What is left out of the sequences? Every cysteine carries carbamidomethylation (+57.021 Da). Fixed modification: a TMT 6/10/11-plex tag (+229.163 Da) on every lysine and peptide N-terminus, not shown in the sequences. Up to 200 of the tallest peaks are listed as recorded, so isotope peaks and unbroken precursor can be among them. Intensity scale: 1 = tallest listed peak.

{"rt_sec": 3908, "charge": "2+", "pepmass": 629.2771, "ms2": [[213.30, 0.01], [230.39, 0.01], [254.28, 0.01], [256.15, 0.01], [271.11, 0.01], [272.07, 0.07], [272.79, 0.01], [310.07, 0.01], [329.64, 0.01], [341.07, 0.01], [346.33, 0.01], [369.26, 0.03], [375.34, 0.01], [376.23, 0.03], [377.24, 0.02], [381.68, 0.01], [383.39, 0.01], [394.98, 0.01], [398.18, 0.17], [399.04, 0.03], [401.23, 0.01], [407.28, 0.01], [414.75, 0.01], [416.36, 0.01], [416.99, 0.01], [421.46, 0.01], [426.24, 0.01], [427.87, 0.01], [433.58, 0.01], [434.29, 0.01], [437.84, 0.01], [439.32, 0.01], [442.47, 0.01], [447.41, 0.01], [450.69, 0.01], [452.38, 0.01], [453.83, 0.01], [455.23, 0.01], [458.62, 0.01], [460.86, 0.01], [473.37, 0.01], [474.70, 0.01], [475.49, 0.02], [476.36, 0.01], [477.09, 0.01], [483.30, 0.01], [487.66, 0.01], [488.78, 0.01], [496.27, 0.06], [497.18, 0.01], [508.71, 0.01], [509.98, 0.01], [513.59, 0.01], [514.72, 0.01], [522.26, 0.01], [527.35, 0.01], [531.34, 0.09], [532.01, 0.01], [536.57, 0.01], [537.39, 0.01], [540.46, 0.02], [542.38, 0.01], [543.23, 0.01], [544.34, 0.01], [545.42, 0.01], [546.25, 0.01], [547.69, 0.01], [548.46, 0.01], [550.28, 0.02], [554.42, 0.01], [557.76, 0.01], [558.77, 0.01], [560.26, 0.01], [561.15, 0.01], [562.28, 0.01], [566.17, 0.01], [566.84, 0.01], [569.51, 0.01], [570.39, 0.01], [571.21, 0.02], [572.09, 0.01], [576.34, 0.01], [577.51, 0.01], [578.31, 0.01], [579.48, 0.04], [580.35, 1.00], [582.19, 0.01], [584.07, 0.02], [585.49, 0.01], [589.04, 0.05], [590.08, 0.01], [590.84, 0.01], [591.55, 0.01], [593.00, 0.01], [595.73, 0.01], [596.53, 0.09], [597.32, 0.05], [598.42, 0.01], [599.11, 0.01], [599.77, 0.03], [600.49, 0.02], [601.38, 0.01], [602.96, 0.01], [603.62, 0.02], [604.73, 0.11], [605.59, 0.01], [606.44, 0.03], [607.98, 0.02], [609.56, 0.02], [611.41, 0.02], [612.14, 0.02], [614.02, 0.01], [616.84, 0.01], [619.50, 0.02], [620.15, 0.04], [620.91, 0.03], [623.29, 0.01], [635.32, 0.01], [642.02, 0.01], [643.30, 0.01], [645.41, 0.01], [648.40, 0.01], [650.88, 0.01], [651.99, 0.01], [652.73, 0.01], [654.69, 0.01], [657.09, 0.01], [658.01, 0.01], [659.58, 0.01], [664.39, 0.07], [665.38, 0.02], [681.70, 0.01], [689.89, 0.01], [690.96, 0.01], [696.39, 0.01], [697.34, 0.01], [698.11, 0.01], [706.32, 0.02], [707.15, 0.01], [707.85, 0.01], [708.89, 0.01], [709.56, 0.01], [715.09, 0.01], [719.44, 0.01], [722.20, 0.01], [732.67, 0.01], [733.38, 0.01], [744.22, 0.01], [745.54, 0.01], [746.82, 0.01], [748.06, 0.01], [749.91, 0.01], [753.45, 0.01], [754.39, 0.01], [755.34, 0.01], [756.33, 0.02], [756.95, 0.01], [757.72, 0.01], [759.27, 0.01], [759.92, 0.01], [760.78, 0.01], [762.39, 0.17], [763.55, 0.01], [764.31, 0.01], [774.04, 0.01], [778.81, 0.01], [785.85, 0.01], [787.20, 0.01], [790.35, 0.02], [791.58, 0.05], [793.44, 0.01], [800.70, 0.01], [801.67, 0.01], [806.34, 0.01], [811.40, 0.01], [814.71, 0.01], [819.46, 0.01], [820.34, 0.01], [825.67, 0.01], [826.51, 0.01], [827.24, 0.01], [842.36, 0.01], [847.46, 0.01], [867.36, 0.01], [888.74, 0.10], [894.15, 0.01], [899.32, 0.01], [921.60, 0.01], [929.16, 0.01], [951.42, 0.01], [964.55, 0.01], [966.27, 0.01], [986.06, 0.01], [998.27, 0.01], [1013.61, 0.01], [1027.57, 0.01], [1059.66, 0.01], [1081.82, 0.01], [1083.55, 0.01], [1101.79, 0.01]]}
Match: VS[+79.9663]PPES[+79.9663]PR
Est. probability: 98%
Modified residues: phosphorylation on S2 and phosphorylation on S6
Formula: C45[13C]4H83N12[15N]O21P2
Precursor mass error: -0.8 ppm
Share of listed intensity explained: 44%
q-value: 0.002
Residues whose order the peaks leave open: V1-S2, P3-S6, P7-R8
Explained peaks:
272.07  y2
398.18  b2-H3PO4
399.04  b2-H3PO4 isotope
496.27  b2
497.18  b2 isotope
580.35  parent-H3PO4^2+
664.39  y6-H3PO4
665.38  y6-H3PO4 isotope
762.39  y6
763.55  y6 isotope

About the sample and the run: Biological source: Mus musculus. Recorded for this sample: material: striatum; treatment: L-DOPA; extract: phosphopeptide enrichment (Fe-NTA). Digestion was done with trypsin. Precursors were fragmented using CID; instrument: Orbitrap Fusion. Low-resolution MS/MS; allow 0.5 m/z on fragment masses.